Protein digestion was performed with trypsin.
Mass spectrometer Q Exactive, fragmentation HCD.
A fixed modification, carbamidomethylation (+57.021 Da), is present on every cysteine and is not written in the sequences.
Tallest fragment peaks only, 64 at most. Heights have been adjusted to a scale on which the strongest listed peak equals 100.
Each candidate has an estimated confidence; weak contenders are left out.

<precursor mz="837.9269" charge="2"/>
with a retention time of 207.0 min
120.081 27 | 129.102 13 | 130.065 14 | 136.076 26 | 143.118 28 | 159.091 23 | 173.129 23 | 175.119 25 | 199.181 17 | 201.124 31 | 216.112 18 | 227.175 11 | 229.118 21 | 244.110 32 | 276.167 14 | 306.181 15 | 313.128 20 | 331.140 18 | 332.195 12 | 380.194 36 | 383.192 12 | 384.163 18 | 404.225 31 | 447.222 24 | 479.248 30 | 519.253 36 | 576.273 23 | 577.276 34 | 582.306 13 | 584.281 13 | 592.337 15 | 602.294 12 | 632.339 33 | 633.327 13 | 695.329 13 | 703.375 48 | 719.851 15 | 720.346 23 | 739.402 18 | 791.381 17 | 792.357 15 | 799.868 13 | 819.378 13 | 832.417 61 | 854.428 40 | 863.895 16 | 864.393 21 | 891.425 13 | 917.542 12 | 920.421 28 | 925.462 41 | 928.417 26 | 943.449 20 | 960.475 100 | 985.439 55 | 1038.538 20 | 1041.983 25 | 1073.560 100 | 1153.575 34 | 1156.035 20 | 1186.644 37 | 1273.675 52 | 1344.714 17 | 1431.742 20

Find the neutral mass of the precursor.
M = (m/z − 1.00728) × 2 = 1673.839 Da.

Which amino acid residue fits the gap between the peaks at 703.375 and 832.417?
They sit 129.042 apart, and that matches glutamate (E) (residue mass 129.043).

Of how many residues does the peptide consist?
A total of 15 residues.

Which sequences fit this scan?
- GWSASLLQEALDQTR (99%)

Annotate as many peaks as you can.
159.091 = immonium W | 173.129 = int SL-CO | 175.119 = y1 | 199.181 = int LL-CO | 201.124 = int SL | 216.112 = a2 | 227.175 = int LL | 229.118 = int LD | 244.110 = b2 | 276.167 = y2 | 313.128 = b3-H2O | 331.140 = b3 | 384.163 = b4-H2O | 404.225 = y3 | 519.253 = y4 | 584.281 = b6-H2O | 602.294 = b6 | 632.339 = y5 | 703.375 = y6 | 832.417 = y7 | 943.449 = y8-NH3 | 960.475 = y8 | 1073.560 = y9 | 1186.644 = y10 | 1273.675 = y11 | 1344.714 = y12 | 1431.742 = y13

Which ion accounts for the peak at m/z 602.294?
The ion at m/z 602.294 is b6, corresponding to the first 6 residues (GWSASL), charge 1+.

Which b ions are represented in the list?
b2, b3 and b6.

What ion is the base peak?
Peak m/z 1073.560 -> y9: the last 9 residues (LQEALDQTR), charge 1+.

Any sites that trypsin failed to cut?
It has none.